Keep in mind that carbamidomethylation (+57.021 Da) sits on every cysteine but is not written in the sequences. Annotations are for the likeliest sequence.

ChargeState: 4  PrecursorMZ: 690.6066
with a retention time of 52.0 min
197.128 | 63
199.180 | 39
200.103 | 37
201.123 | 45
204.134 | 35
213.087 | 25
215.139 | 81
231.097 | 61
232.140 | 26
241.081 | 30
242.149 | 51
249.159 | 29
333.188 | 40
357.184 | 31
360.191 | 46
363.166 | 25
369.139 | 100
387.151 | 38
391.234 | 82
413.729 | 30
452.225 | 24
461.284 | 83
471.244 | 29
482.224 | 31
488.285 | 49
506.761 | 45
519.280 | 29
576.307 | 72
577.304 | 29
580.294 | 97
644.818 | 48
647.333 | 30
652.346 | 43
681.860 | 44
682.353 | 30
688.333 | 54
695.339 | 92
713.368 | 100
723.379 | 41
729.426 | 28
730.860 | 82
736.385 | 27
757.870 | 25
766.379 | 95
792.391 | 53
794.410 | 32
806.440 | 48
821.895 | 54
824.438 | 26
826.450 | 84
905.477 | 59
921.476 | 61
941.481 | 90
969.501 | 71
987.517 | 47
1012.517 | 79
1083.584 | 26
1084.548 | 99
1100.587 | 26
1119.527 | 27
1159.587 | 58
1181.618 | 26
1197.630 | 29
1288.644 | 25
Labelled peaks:
232.14	y2 +GR
333.19	y3 +T
461.28	y4 +K
576.31	y5 +D
713.37	y6 +H
357.18	y6^2
826.45	y7 +L
413.73	y7^2
941.48	y8 +D
471.24	y8^2
1012.52	y9 +A
506.76	y9^2
1159.59	y10 +F
580.29	y10^2
1288.64	y11 +E
644.82	y11^2
695.34	y12^2 +T
730.86	y13^2 +A
766.38	y14^2 +A
387.15	b3 +EEQ
987.52	b8
1100.59	b9 +L
736.39	b13^2
757.87	y14-NH3^2
821.90	y15-NH3^2
241.08	b2-H2O
369.14	b3-H2O
482.22	b4-H2O
806.44	b7-H2O
969.50	b8-H2O
1083.58	b9-NH3
792.39	b14-NH3^2
231.10	a2
197.13	internal PV
200.10	internal QA
242.15	internal QL
360.19	internal PVY
488.29	internal KPVY
Shortlist:
1) EEQLKPVYLQAATEFADLHDKTGR (99%)
Mods: none
Chemical formula: C122H191N33O40
Mass error: +1.7 ppm
Explained intensity: 66%
Backbone bonds with an ion: 16 of 23
Species: Phaeodactylum tricornutum

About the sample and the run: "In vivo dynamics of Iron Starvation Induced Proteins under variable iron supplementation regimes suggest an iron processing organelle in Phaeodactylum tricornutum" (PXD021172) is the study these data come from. Taxon: Phaeodactylum tricornutum. The sample was digested using trypsin. Mass spectrometer used: Q Exactive Plus.